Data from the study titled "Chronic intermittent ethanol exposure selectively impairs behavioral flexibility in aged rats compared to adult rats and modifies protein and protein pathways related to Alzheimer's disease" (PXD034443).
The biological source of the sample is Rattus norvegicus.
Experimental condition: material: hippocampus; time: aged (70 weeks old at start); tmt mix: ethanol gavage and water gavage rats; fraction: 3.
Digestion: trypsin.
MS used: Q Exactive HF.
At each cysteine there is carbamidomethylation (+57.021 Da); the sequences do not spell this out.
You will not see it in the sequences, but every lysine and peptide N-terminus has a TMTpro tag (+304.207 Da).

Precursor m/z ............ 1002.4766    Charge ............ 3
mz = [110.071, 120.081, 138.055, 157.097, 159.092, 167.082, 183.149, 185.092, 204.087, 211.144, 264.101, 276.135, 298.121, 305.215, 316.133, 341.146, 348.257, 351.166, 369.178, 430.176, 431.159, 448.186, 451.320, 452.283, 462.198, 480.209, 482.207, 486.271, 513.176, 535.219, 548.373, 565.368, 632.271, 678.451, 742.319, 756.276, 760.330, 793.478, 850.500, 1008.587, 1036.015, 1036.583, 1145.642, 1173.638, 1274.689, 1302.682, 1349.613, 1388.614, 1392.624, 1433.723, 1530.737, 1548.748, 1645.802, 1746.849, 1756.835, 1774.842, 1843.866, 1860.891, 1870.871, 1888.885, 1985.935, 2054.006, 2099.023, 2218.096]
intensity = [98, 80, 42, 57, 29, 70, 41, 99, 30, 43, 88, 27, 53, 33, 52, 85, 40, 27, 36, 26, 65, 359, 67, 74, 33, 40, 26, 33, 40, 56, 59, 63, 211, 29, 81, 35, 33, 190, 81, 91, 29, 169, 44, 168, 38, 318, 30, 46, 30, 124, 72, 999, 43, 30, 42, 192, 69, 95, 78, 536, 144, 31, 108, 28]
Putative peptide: FILDGWHEMDPENPLFQPSPSMN
Conf.: 0.99
Formula: C130[13C]7H198N30[15N]2O40S2
Calculated monoisotopic mass: 3004.4060 Da
Precursor mass error: +0.7 ppm
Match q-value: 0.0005
Measured neutral mass: 3004.408 Da
Specificity: one end was not made by the enzyme
Order not fixed by the main ion series: P20-S21, M22-N23
What each peak is: 1548.748 (b10), 1888.885 (b13), 448.186 (y4), 1302.682 (b8), 632.271 (y6), 1774.842 (b12), 793.478 (b4), 1036.583 (b6), 1173.638 (b7), 1985.935 (b14), 1433.723 (b9), 2099.023 (b15), 185.092 (int PS), 110.071 (imm H), 1860.891 (a13), 1008.587 (a6), 264.101 (y2), 341.146 (int PEN), 850.500 (b5), 742.319 (y7-H2O), 120.081 (imm F), 1870.871 (b13-H2O), 452.283 (b1), 1530.737 (b10-H2O), 167.082 (int PS-H2O), 431.159 (y4-NH3), 565.368 (b2), 157.097 (int PS-CO), 535.219 (y5), 298.121 (int PSM-H2O), 316.133 (int PSM), 1145.642 (a7), 1645.802 (b11), 211.144 (int PL), 1756.835 (b12-H2O), 183.149 (int PL-CO), 513.176 (int HEMD), 1274.689 (a8), 369.178 (int PSPS), 486.271 (int PLFQ), 760.330 (y7), 305.215 (whole tag), 1746.849 (a12), 678.451 (b3), 159.092 (imm W), 276.135 (int FQ), 430.176 (y4-H2O)